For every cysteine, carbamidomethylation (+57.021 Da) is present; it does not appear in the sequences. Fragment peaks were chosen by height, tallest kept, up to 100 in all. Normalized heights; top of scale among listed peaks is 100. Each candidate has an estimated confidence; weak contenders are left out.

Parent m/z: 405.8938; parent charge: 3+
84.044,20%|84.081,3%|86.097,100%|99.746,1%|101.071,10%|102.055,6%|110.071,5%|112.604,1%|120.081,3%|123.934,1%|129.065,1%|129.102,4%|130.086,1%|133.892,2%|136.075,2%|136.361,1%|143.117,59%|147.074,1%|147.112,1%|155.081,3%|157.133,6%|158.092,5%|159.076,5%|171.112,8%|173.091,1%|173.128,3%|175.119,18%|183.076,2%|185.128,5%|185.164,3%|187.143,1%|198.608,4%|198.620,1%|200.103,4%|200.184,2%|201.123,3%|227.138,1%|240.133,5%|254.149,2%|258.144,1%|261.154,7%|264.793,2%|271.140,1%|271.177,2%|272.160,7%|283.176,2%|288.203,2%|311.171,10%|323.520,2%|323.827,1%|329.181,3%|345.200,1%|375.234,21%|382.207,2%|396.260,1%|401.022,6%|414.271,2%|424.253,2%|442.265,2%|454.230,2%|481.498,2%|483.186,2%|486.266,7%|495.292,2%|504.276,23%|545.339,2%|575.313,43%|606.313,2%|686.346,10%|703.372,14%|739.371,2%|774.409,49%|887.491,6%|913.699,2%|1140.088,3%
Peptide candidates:
#1 GLSAIAQAESLR: 0.99
Modifications: none
Formula: C51H90N16O18
Calculated mass: 1214.6619 Da
Precursor mass error: -1.9 ppm
Intensity explained: 84%
Cleavages seen: 10 of 11
Observed mass: 1214.660 Da
Order taken from the database: G1-L2
Matched peaks: 84.044 Imm-E-H2O, 86.097 Imm-L/I, 101.071 Imm-Q, 102.055 Imm-E, 143.117 a2+, 157.133 internal AI-CO, 158.092 y1-NH3+, 159.076 internal SA, 171.112 b2+, 173.128 internal LS-CO, 175.119 y1+, 185.128 internal AI, 200.103 internal AQ, 201.123 internal LS, 240.133 b3-H2O+, 254.149 internal LSA-H2O, 258.144 b3+, 271.140 internal AQA, 271.177 y2-NH3+, 272.160 internal LSA, 288.203 y2+, 311.171 b4-H2O+, 329.181 b4+, 375.234 y3+, 414.271 a5+, 424.253 b5-H2O+, 442.265 b5+, 486.266 y4-H2O+, 495.292 b6-H2O+, 504.276 y4+, 575.313 y5+, 686.346 y6-NH3+, 703.372 y6+, 774.409 y7+, 887.491 y8+

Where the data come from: The sample was taken from Schistosoma mansoni. Sample conditions: material: esophageal fragment of adult worm; time: adult, 45 days after mouse infection. Enzyme used for proteolysis: trypsin. What were the spectra measured on? Q Exactive HF.